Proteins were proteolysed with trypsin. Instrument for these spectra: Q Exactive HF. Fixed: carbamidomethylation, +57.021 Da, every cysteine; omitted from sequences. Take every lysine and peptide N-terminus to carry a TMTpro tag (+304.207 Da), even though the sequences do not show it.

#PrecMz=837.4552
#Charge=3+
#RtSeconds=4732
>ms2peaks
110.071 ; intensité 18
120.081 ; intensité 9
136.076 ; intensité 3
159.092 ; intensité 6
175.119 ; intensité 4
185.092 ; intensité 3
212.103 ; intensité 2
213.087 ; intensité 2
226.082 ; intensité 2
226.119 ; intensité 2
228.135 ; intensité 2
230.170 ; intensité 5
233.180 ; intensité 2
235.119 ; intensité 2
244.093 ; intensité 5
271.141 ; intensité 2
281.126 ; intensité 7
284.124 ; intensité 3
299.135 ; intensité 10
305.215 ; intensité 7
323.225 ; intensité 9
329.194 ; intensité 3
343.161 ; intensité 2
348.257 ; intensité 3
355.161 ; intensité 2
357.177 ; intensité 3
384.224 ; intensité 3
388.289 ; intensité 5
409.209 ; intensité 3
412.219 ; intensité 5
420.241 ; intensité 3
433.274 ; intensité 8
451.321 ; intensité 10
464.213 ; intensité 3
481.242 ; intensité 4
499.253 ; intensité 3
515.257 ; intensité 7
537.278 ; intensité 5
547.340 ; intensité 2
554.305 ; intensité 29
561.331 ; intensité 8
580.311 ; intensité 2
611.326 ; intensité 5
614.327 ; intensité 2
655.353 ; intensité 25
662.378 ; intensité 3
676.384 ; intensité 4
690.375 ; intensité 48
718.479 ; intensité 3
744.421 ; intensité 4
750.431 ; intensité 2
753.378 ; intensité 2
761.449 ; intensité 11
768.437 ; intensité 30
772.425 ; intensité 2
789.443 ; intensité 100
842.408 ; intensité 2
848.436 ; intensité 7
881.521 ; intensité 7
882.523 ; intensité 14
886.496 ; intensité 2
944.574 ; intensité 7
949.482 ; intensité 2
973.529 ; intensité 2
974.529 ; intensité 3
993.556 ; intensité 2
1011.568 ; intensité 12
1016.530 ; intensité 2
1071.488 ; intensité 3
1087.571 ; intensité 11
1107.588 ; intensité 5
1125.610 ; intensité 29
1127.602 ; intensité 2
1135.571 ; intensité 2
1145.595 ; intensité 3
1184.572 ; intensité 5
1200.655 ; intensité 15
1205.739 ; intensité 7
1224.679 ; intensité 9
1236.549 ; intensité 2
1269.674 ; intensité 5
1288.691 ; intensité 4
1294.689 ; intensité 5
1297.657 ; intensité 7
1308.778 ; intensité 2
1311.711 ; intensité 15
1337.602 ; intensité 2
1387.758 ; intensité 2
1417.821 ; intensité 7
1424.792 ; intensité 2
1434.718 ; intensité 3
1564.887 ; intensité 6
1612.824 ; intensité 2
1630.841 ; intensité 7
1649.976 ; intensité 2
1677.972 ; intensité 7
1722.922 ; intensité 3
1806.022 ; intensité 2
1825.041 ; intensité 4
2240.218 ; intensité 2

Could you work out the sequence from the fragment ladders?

The precursor at m/z 837.4552, charge 3+, has a neutral mass of 2509.344 Da.

y series, C-terminal residue first, counted from water plus a proton (19.018):
y1 175.119: +156.101 = R
y3 329.194: +154.075 = a gap (could be G + P, in either order)
y5 554.305: +225.111 = a gap (could be P + Q, in either order)
y6 655.353: +101.048 = T
y7 768.437: +113.084 = L/I
y8 881.521: +113.084 = L/I
Difference between MH+ and the last y ion: 1628.83 = residues left unassigned

Start at 1.007 (a proton) and follow the b series from the N-terminus:
b1 433.274: +432.267 = Q with the terminal +304.21
b2 561.331: +128.057 = Q
b3 690.375: +129.044 = E
b4 789.443: +99.068 = V
b5 886.496: +97.053 = P
b6 973.529: +87.033 = S
b7 1087.571: +114.042 = N
b8 1200.655: +113.084 = L/I

The complement of y 881.521 lies 429.18 from b 1200.655: residues left unassigned

The steps fix QQEVPSNL[429.18]LLT[225.111][154.075]R, where a mass stands for residues that they leave open. Mass does not tell L from I, so L stands for either.

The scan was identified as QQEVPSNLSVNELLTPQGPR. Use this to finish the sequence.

SVNE accounts for the 429.18 gap (calc. 429.186).
PQ accounts for the 225.111 gap (calc. 225.111).
GP accounts for the 154.075 gap (calc. 154.074).
Its calculated mass is 2509.346 Da, and the precursor gives 2509.344.

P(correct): 99%
Annotated peaks:
y1	175.119
y3	329.194
y5	554.305
y6	655.353
y7	768.437
y8	881.521
b1	433.274
b2	561.331
b3	690.375
b4	789.443
b5	886.496
b6	973.529
b7	1087.571
b8	1200.655
y5-NH3	537.278
y7-H2O	750.431
y10-NH3	1107.588
b9-H2O	1269.674
b12-NH3	1612.824
a3	662.378
a4	761.449
PS internal	185.092
NE-H2O internal	226.082
PQ internal	226.119
NL internal	228.135
NE internal	244.093
PSN-H2O internal	281.126
PSN internal	299.135
VNE internal	343.161
QEV internal	357.177
PSNL internal	412.219
PSNLS internal	499.253
cleaved tag	305.215